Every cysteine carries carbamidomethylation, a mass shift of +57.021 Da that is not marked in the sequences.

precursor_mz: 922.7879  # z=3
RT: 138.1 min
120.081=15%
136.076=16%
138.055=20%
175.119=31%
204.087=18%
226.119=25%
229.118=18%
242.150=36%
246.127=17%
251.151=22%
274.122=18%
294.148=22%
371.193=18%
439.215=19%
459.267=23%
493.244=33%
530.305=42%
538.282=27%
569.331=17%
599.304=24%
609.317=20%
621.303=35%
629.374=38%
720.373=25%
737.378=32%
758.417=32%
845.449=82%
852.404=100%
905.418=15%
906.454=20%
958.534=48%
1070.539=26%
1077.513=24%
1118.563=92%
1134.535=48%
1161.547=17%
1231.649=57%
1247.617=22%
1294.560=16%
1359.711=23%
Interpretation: HLGMVAQDPQGCLQLCLSEVANGLR (prob. 0.99)
Molecular formula: C115H192N36O37S3; Precursor mass error: +0.3 ppm; Share of listed intensity explained: 72%; Cleavages seen: 19 of 24; Protein match: HHIP-like protein 2 (HHIPL2, Q6UWX4); Protein positions: 193-217; Species: Homo sapiens; Precursor neutral mass: 2765.342 Da; Order not fixed by the main ion series: H1-L2, G3-M4, P9-Q10, N22-L24
Ions assigned:
852.404  b8
1118.563  y10
845.449  y8
1231.649  y11
1134.535  b11
958.534  y9
530.305  y5
629.374  y6
242.150  internal LQ
737.378  b7
758.417  y7
175.119  y1
538.282  b5
226.119  internal PQ
1077.513  b10
1359.711  y12
459.267  y4
251.151  b2
609.317  b6
439.215  b4
229.118  internal EV
274.122  internal CL
246.127  internal CL-CO
1294.560  b12

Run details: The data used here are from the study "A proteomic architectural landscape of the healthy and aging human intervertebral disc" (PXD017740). The biological material was derived from Homo sapiens. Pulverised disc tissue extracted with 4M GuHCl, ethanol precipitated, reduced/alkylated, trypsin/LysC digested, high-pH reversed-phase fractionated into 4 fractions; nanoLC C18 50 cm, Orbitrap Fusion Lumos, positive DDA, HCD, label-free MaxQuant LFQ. Sample details: material: intervertebral disc; extract: 4M guanidine hydrochloride extract, tryptic peptides; fraction: high pH reversed-phase fraction 2. The proteins had been digested by trypsin. Acquisition: HCD on Orbitrap Fusion Lumos.